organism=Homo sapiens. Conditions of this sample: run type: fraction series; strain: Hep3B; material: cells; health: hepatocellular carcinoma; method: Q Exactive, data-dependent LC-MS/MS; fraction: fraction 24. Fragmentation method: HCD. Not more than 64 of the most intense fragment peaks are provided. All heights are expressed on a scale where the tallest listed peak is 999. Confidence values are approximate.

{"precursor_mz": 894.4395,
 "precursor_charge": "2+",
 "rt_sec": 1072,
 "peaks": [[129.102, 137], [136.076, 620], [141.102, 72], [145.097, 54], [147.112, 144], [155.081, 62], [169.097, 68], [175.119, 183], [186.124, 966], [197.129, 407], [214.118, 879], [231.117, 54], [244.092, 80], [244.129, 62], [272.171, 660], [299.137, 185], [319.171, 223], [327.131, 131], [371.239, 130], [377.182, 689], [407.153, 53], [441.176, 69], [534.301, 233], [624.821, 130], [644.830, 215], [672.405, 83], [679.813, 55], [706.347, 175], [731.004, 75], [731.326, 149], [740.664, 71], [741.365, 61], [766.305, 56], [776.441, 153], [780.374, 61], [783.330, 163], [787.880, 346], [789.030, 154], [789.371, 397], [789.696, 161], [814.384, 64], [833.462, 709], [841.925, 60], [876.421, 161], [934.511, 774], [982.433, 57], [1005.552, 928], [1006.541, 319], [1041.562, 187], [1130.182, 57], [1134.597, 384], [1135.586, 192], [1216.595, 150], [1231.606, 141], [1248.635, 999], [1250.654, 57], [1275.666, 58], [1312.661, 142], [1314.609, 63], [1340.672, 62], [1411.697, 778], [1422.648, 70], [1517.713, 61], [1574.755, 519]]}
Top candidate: NVYYNEATGNKYVPR (confident, 99%)
Mods: none; Formula: C80H118N22O25; Mass error: +0.3 ppm; Protein match: Tubulin beta-2B chain (TUBB2B, Q9BVA1); Observed mass: 1786.864 Da
Fragment matches:
1248.635 → y11+
186.124 → a2+
1005.552 → y9+
214.118 → b2+
1411.697 → y12+
934.511 → y8+
833.462 → y7+
377.182 → b3+
272.171 → y2+
136.076 → imm Y
1574.755 → y13+
197.129 → int VP
1134.597 → y10+
787.880 → y13++
534.301 → y4+
175.119 → y1+
706.347 → y12++
783.330 → b6+
776.441 → y6+
1231.606 → y11-NH3+
624.821 → y11++
371.239 → y3+
244.092 → int NE
441.176 → int YYN
766.305 → b6-NH3+
407.153 → int YNE